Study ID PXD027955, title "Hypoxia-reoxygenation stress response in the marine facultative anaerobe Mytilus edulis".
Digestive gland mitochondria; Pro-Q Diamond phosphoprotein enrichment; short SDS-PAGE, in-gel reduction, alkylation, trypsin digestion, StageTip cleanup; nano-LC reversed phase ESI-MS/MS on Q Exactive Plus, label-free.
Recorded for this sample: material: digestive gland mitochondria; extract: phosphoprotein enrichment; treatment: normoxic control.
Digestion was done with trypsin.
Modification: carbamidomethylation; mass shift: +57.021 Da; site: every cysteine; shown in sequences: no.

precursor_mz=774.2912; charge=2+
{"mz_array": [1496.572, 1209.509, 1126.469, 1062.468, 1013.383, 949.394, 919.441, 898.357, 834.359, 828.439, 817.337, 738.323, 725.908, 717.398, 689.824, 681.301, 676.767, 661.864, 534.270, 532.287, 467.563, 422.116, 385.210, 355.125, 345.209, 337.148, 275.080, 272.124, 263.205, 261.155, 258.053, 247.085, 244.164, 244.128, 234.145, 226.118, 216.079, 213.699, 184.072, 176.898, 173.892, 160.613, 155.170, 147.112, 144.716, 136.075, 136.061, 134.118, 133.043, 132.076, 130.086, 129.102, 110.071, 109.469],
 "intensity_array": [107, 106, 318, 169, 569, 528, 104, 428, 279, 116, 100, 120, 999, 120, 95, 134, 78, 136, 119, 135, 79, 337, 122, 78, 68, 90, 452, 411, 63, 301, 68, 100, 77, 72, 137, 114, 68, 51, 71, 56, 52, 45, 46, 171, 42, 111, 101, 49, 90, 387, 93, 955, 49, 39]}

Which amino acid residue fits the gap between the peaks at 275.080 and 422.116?
The match is methionine (M) with oxidation: gap 147.036, residue mass 147.035.

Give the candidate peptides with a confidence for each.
{"NCM[Oxidation]LDCGM[Oxidation]CLNK": "very strong"}

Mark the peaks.
- y1-H2O, 129.10
- y1-NH3, 130.09
- Imm-C(cam), 133.04
- y1, 147.11
- y2-NH3, 244.13
- a2, 247.09
- b2-NH3, 258.05
- y2, 261.16
- b2, 275.08
- b3, 422.12
- y4, 534.27
- y5, 681.30
- y6, 738.32
- y7-CH4SO, 834.36
- y7, 898.36
- y8, 1013.38
- y9-CH4SO, 1062.47
- y9, 1126.47
- y10-CH4SO, 1209.51